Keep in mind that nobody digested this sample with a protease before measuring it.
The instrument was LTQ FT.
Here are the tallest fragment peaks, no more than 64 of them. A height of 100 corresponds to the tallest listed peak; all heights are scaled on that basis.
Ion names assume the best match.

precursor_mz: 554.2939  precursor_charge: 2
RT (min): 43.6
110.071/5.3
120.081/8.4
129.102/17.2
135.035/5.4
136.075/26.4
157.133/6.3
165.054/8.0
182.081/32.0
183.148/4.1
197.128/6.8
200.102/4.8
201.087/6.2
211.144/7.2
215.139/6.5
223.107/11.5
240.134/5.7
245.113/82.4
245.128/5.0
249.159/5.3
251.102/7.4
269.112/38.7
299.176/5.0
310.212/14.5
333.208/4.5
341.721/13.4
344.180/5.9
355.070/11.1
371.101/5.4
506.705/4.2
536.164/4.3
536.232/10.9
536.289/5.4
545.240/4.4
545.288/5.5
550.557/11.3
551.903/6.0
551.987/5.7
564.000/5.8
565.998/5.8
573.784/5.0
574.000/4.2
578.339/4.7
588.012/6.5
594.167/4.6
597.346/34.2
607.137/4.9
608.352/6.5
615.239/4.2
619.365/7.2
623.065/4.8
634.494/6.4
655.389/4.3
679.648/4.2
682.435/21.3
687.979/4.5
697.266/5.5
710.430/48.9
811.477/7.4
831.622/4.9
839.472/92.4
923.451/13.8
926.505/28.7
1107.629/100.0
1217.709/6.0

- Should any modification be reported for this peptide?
  Negative.

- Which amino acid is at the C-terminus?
  Y = tyrosine.

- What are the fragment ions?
  182.081: y1+ +Y | 269.112: y2+ +S | 923.451: y7+ | 597.346: b5+ | 299.176: b5++ | 710.430: b6+ +I | 839.472: b7+ +E | 926.505: b8+ +S | 251.102: y2-H2O+ | 157.133: a2+ | 682.435: a6+ | 811.477: a7+ | 545.288: precursor-H2O++ | 136.075: imm. Y

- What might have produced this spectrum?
  AIRQQIESY, probability 99%